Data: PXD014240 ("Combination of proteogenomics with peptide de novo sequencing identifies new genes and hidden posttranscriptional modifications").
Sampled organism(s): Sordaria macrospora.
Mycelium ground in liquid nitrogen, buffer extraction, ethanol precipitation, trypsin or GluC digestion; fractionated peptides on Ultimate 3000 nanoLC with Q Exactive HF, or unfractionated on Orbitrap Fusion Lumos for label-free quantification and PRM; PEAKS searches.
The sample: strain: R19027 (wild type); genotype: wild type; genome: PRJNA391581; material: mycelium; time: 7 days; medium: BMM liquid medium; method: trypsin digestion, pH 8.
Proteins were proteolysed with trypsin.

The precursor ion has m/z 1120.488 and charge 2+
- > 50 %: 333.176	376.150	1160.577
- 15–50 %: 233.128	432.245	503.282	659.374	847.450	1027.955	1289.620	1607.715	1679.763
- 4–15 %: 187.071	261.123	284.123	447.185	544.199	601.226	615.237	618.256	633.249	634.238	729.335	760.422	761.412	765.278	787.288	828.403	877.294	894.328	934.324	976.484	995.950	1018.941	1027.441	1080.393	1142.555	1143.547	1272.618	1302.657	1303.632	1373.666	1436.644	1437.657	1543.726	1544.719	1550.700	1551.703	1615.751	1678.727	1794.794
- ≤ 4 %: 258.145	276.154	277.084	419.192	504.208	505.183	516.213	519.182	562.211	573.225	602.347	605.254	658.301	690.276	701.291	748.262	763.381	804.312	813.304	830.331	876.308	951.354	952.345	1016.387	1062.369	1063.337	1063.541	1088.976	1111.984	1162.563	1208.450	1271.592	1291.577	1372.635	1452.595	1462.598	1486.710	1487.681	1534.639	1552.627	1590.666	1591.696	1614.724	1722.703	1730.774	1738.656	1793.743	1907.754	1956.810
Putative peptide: GEPYDAGNM[+15.9949]EPSESTGVAVGEK (confidence 99%)
Chemical formula: C92H142N24O39S
Matched intensity: 73%
Organism: Sordaria macrospora
Observed mass: 2238.961 Da
Peak identities: 187.071 -> b2; 233.128 -> internal-PY-CO; 258.145 -> y2-H2O; 261.123 -> internal-PY; 276.154 -> y2; 277.084 -> internal-M[+15.9949]E; 284.123 -> b3; 333.176 -> y3; 376.150 -> internal-PYD; 419.192 -> a4; 432.245 -> y4; 447.185 -> b4; 503.282 -> y5; 504.208 -> internal-PYDAG; 544.199 -> b5-H2O; 562.211 -> b5; 602.347 -> y6; 605.254 -> a6; 615.237 -> b6-H2O; 633.249 -> b6; 659.374 -> y7; 690.276 -> b7; 760.422 -> y8; 787.288 -> b8-NH3; 804.312 -> b8; 847.450 -> y9; 934.324 -> b9-NH3; 951.354 -> b9; 976.484 -> y10; 1016.387 -> b10-CH4SO; 1018.941 -> y20-NH3++; 1027.441 -> y20++; 1062.369 -> b10-H2O; 1063.541 -> y11; 1080.393 -> b10; 1111.984 -> parent-NH3++; 1142.555 -> y12-H2O; 1143.547 -> y12-NH3; 1160.577 -> y12; 1271.592 -> y13-H2O; 1289.620 -> y13; 1436.644 -> y14; 1437.657 -> y14 isotope; 1543.726 -> y16-CH4SO; 1544.719 -> y16-CH4SO isotope; 1550.700 -> y15; 1551.703 -> y15 isotope; 1590.666 -> y16-NH3; 1607.715 -> y16; 1678.727 -> y17